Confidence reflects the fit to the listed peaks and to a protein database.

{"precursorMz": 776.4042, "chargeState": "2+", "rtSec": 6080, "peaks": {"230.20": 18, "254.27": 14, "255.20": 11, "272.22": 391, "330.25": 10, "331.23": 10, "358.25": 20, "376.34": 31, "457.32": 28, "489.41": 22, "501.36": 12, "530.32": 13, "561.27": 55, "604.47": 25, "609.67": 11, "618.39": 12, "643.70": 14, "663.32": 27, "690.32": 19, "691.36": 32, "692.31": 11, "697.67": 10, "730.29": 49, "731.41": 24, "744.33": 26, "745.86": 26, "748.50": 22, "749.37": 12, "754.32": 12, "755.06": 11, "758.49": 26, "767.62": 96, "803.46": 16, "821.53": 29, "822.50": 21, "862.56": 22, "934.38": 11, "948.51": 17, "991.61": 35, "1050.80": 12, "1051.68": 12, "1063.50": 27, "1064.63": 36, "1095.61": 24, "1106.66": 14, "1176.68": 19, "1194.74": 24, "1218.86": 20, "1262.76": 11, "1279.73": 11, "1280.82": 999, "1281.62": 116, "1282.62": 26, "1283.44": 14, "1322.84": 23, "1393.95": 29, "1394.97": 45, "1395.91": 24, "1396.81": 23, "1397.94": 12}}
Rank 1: [TMT6plex]-QVFSPFETDPR, probability 0.99
Theoretical neutral mass: 1550.7932 Da
Precursor error: +0.4 ppm
Intensity explained: 64%
From protein: Polypyrimidine tract-binding protein 3 (PAPYR_406, A0ABQ8UZY9)
Species: Paratrimastix pyriformis
Order not shown by the fragments: P5-E7, T8-D9, P10-R11
Fragment matches: 272.22 = y2; 457.32 = b2; 604.47 = b3; 691.36 = b4; 692.31 = b4 M+1; 767.62 = prec-H2O^2; 1064.63 = b7; 1095.61 = y9; 1194.74 = y10; 1280.82 = b9; 1281.62 = b9 M+1

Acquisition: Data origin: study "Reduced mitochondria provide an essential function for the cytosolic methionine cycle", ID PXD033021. This one is from Paratrimastix pyriformis. Sample details: material: cells; tmt channels: differential centrifugation subcellular fractions (LOPIT). The digesting enzyme was trypsin. The fragmentation method was CID, and the measurements were made on Orbitrap Fusion. Fragments were measured at unit resolution, so match them within 0.5 m/z.